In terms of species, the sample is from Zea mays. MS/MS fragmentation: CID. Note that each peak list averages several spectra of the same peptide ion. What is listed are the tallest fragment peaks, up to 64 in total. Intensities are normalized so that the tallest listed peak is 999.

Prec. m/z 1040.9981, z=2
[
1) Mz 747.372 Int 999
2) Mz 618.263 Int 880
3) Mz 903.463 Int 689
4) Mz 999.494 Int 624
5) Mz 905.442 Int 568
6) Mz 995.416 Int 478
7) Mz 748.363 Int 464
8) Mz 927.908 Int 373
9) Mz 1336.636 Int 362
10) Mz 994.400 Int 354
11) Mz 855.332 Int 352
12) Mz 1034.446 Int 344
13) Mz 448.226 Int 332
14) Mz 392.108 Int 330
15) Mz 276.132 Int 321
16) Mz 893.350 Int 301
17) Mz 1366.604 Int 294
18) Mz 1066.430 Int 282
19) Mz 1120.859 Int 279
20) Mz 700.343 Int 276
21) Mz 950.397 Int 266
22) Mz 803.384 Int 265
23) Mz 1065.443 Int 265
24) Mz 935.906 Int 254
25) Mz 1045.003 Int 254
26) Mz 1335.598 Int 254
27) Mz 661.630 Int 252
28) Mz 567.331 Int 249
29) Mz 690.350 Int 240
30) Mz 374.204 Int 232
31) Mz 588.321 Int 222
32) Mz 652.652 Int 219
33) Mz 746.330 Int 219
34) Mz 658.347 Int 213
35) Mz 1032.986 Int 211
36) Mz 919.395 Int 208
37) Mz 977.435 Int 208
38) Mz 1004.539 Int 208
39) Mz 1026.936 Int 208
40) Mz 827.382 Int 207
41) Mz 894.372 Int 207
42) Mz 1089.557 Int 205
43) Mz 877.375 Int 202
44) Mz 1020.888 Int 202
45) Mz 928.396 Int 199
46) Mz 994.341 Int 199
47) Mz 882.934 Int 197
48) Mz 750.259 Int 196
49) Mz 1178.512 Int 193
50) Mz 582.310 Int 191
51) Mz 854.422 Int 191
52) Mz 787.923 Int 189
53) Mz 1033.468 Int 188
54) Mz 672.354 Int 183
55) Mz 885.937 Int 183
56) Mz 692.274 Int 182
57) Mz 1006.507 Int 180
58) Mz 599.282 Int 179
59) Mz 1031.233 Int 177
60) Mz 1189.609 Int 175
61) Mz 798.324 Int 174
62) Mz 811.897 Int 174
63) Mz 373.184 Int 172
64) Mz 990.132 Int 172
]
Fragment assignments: 448.23 = y3, 690.35 = y5, 747.37 = y6, 903.46 = y8, 927.91 = y17²⁺, 374.20 = b3, 618.26 = b5, 746.33 = b7, 1178.51 = b11, 672.35 = y5-H2O, 919.40 = y17-NH3²⁺, 392.11 = int M(ox)ED, 748.36 = y6 13C, 928.40 = y17²⁺ 13C
Rank 1: IIM(ox)EDGAETTTGVGELC(cam)IR
Chance of being right: 99%
Calculated monoisotopic mass: 2079.9817 Da | Explained intensity: 31% | Bond coverage: 8 of 18 | Order not fixed by the main ion series: E4-D5, G6-A7, E8-T11, G12-V13, E15-L16, C17-R19